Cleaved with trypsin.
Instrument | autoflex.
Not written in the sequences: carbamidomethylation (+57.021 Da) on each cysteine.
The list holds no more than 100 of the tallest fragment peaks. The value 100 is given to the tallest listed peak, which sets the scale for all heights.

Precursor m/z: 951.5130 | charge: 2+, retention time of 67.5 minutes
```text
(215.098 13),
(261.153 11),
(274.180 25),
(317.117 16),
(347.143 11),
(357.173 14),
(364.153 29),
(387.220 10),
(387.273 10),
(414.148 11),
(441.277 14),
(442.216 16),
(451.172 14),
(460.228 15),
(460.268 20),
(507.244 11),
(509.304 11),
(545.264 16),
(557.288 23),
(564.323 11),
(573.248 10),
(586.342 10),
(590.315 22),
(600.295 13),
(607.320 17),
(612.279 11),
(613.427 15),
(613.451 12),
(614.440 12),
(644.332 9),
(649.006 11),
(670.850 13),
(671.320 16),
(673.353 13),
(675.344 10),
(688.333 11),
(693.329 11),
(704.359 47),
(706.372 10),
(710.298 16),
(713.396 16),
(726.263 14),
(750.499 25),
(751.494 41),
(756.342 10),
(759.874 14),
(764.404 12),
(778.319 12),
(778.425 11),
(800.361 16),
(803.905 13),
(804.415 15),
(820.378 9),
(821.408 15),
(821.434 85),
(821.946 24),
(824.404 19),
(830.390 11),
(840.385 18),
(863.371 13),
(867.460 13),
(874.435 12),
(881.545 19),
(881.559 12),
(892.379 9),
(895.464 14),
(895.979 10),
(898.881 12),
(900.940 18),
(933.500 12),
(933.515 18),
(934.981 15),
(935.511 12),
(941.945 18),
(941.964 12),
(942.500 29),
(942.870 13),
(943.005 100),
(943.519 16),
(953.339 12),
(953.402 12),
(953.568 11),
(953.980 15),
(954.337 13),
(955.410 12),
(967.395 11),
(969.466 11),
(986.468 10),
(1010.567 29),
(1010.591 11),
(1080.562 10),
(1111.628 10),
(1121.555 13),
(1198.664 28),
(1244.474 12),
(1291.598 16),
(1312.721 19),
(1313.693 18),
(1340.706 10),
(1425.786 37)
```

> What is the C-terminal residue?
That is arginine (R).

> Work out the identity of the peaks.
internal-FSE	364.153
y3	387.273
b5	590.315
y5	613.451
b12-NH3 2+	693.329
b6	704.359
y12 2+	713.396
y6	750.499
y14 2+	821.434
b8-H2O	874.435
y7	881.545
precursor-H2O 2+	942.500
precursor-NH3 2+	943.005
y8	1010.591
y9	1111.628
y10	1198.664
y11	1312.721
y12	1425.786

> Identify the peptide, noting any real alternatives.
IFSELNSTEMHLIIVR
Confidence: 99%

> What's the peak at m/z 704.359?
At m/z 704.359: b6, corresponding to the first 6 residues (IFSELN), charge 1+.

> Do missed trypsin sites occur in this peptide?
It has none.

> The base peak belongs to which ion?
m/z 943.005, ion precursor-NH3 2+, the whole peptide after loss of ammonia.